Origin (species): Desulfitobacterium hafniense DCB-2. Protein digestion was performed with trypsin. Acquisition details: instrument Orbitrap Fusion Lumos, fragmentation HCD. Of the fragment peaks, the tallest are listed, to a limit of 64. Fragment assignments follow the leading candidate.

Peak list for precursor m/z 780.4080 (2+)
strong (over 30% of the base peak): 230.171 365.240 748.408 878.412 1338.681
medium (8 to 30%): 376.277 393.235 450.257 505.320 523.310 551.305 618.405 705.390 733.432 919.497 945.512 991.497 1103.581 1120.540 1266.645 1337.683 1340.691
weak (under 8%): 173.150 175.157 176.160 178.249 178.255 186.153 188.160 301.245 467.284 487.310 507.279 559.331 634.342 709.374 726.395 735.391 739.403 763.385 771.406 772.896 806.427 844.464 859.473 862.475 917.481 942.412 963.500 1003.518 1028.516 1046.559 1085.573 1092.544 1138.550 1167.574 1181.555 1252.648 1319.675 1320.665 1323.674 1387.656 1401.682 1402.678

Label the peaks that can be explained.
230.171 whole tag
365.240 a1
376.277 y1
393.235 b1
450.257 b2
487.310 y2-H2O
505.320 y2
523.310 a3
551.305 b3
618.405 y3
634.342 b4-CH4SO
733.432 y4
748.408 precursor-CH4SO(2+)
763.385 b5-CH4SO
771.406 precursor-H2O(2+)
844.464 y5-H2O
862.475 y5
878.412 b6-CH4SO
942.412 b6
945.512 y6-CH4SO
991.497 y6-H2O
1046.559 y7-CH4SO
1092.544 y7-H2O
1103.581 y8-CH4SO
1120.540 b8-CH4SO
1167.574 y8

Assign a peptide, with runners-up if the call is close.
[TMT6plex]-YGTM[Oxidation]EDLEK[TMT6plex], probability 99%

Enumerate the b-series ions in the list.
b1, b2, b3 and b6.

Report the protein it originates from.
DNA ligase (ligA, B8FP44), residues 525 to 533.